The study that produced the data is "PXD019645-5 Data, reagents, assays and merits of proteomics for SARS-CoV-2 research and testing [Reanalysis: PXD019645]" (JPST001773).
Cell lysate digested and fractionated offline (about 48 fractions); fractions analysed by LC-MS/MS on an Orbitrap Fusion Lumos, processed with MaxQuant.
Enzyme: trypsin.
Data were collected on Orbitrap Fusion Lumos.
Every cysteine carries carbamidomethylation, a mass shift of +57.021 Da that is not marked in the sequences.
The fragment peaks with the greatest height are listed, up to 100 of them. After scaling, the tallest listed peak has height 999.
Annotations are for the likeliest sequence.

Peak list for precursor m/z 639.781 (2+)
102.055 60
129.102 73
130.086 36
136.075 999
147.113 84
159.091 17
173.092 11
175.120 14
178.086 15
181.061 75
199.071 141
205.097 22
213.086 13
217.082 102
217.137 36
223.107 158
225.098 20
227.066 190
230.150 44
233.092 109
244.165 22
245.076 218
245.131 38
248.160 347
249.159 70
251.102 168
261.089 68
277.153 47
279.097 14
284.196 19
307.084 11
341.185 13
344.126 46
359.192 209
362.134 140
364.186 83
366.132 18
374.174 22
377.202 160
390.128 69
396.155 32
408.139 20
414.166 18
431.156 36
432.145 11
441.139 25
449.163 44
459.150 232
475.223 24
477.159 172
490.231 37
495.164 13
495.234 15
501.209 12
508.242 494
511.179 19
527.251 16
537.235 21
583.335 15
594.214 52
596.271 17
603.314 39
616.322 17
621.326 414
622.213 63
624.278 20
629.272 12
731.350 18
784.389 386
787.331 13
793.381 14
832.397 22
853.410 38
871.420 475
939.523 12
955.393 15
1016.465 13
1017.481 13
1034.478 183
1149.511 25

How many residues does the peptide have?
It has 10 residues.

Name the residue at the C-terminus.
That is lysine (K).

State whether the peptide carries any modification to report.
No, none.

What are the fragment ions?
102.055 -> a_1+; 129.102 -> y_1-H2O+; 130.086 -> y_1-NH3+; 136.075 -> imm. Y; 147.113 -> y_1+; 217.082 -> a_2+; 217.137 -> IM-CO internal; 223.107 -> YS-CO internal; 227.066 -> b_2-H2O+; 230.150 -> y_2-H2O+; 233.092 -> YS-H2O internal; 245.076 -> b_2+; 245.131 -> IM internal; 248.160 -> y_2+; 249.159 -> YI-CO internal; 251.102 -> YS internal; 261.089 -> ME internal; 277.153 -> YI internal; 279.097 -> DY internal; 359.192 -> y_3-H2O+; 364.186 -> SYI internal; 374.174 -> IME internal; 377.202 -> y_3+; 390.128 -> b_3-H2O+; 396.155 -> YSY-H2O internal; 408.139 -> b_3+; 414.166 -> YSY internal; 475.223 -> IMET internal; 477.159 -> b_4-H2O+; 490.231 -> y_4-H2O+; 508.242 -> y_4+; 527.251 -> YSYI internal; 537.235 -> YIME internal; 603.314 -> y_5-H2O+; 621.326 -> y_5+; 784.389 -> y_6+; 853.410 -> y_7-H2O+; 871.420 -> y_7+; 1016.465 -> y_8-H2O+; 1034.478 -> y_8+; 1149.511 -> y_9+

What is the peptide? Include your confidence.
EDYSYIMETK 99%

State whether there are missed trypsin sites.
Zero.